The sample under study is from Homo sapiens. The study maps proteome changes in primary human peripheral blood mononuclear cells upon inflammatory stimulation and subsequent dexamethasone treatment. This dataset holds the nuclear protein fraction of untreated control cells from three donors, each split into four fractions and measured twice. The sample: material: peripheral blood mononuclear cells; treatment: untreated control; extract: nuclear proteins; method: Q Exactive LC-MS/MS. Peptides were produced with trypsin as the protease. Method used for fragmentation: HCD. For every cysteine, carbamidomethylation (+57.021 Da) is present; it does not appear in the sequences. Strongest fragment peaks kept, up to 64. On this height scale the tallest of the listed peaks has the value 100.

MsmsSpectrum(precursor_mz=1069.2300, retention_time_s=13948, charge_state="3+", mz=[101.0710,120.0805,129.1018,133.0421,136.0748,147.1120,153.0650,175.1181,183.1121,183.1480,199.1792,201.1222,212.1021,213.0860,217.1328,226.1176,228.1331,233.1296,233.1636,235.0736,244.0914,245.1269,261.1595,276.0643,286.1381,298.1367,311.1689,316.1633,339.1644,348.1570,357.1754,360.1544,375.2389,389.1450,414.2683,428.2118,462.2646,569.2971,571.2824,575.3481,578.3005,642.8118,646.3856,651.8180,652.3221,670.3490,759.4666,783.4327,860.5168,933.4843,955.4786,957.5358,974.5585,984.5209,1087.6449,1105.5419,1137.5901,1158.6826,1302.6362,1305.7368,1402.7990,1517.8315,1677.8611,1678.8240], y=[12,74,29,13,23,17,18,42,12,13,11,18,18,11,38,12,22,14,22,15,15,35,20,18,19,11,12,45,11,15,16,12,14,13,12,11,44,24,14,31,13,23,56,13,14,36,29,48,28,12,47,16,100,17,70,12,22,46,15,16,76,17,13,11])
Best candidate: KGQEQVLGDLSM(ox)ILCDPFAINTLALSTVR
How sure: firm
Other candidates: none
Molecular formula: C139H233N37O45S2
Monoisotopic mass: 3204.6523 Da
Matched intensity: 79%
From protein: Negative elongation factor B (NELFB, Q8WX92)
Residues: 292-320
Taxon: Homo sapiens
Neutral mass: 3204.668 Da
Ions assigned: {"y9": 974.5585, "y13": 1402.7990, "imm. F": 120.0805, "y10": 1087.6449, "y6": 646.3856, "b7": 783.4327, "b9": 955.4786, "y11": 1158.6826, "int(PFA)": 316.1633, "y4": 462.2646, "y1": 175.1181, "int(PF-CO)": 217.1328, "b6": 670.3490, "int(PF)": 245.1269, "y5": 575.3481, "y7": 759.4666, "y8": 860.5168, "b11-H2O++": 569.2971, "b12-H2O++": 642.8118, "b11-H2O": 1137.5901, "int(QV)": 228.1331, "int(LGD)": 286.1381, "int(LS)": 201.1222, "int(CD)": 276.0643, "y14": 1517.8315, "y9-NH3": 957.5358, "int(EQV)": 357.1754, "y12": 1305.7368, "b12": 1302.6362, "int(LSM(ox))": 348.1570, "int(SM(ox))": 235.0736, "b5": 571.2824, "b12++ isotope": 652.3221, "b12++": 651.8180, "y15": 1677.8611, "int(LCD)": 389.1450, "imm. C(cam)": 133.0421, "b11++": 578.3005, "int(LS-H2O)": 183.1121, "imm. Q": 101.0710, "int(DPF)": 360.1544, "int(DP)": 213.0860, "int(EQV-H2O)": 339.1644}